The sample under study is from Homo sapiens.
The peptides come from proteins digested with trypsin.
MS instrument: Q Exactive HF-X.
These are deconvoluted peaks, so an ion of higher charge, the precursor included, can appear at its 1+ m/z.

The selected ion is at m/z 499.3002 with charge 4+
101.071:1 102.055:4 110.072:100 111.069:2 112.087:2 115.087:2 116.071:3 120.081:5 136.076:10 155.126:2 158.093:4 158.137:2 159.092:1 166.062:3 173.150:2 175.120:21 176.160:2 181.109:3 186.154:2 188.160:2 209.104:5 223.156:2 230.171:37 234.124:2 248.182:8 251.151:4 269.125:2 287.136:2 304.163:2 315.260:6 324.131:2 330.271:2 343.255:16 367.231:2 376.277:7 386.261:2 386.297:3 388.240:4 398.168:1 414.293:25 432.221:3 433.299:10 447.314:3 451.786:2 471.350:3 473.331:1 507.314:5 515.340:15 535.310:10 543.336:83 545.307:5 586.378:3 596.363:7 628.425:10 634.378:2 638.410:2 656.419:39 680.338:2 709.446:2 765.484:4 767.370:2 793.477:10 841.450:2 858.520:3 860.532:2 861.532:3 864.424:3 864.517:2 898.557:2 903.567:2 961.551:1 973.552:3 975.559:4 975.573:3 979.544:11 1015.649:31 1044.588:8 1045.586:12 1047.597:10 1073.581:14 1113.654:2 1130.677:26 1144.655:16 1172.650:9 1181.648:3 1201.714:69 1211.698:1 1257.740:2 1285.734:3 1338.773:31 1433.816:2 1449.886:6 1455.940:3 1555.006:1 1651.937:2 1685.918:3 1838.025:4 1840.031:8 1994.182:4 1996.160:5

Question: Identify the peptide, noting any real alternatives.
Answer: [TMT6plex]-LAELHADLK[TMT6plex]IQER, probability 0.99

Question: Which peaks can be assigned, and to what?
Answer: imm Q 101.071 | imm E 102.055 | imm H 110.072 | imm R-NH3 112.087 | y1-NH3 158.093 | y1 175.120 | int HA-CO 181.109 | int HA 209.104 | int LH-CO 223.156 | cleaved tag 230.171 | int LH 251.151 | y2-NH3 287.136 | y2 304.163 | a1 315.260 | int HAD 324.131 | b1 343.255 | a2 386.297 | b5-H2O++ 388.240 | b2 414.293 | y3 432.221 | y5++ 451.786 | int LK[TMT6plex] 471.350 | a3 515.340 | b3 543.336 | y4 545.307 | int DLK[TMT6plex] 586.378 | a4 628.425 | b4-H2O 638.410 | b4 656.419 | a5 765.484 | b5 793.477 | b6 864.517 | b7 979.544 | y6 1015.649 | y7-NH3 1113.654 | y7 1130.677 | y8 1201.714 | y9 1338.773 | b9 1449.886 | y12 1651.937 | prec 1994.182

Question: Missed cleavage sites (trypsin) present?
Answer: Total missed: 1 (after K9).